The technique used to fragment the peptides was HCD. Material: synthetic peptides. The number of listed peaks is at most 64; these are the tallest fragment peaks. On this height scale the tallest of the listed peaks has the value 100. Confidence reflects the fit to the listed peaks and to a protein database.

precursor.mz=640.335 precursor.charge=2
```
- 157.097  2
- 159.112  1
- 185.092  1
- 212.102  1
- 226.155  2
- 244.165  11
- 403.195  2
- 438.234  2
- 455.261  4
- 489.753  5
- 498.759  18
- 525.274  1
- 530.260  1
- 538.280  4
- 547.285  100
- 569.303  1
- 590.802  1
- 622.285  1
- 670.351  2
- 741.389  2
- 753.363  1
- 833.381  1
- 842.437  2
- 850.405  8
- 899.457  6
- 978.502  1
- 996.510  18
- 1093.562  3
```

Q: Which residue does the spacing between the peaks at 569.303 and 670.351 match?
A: They sit 101.048 apart, and that matches threonine (T) (residue mass 101.048).

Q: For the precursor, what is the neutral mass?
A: 1278.655 Da. Working: subtract the proton mass 1.00728 from the m/z, then multiply by 2.

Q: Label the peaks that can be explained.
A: 244.165 (y_2), 455.261 (y_4), 569.303 (y_5), 670.351 (y_6), 741.389 (y_7), 842.437 (y_8), 899.457 (y_9), 996.510 (y_10), 498.759 (y_10 2+), 1093.562 (y_11), 547.285 (y_11 2+), 590.802 (y_12 2+), 438.234 (b_5), 226.155 (y_2-H2O), 978.502 (y_10-H2O), 489.753 (y_10-H2O 2+), 538.280 (y_11-H2O 2+), 159.112 (a_2), 157.097 (SP-CO internal), 185.092 (SP internal), 212.102 (NP internal)

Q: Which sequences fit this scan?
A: VSPPGTATNPNPK
Confidence: firm

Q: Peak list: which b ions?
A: b5.

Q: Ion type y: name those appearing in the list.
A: y2, y4, y5, y6, y7, y8, y9, y10, y11 and y12.

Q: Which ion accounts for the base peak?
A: m/z 547.285 is identified as y_11 2+, representing the last 11 residues (PPGTATNPNPK), charge 2+.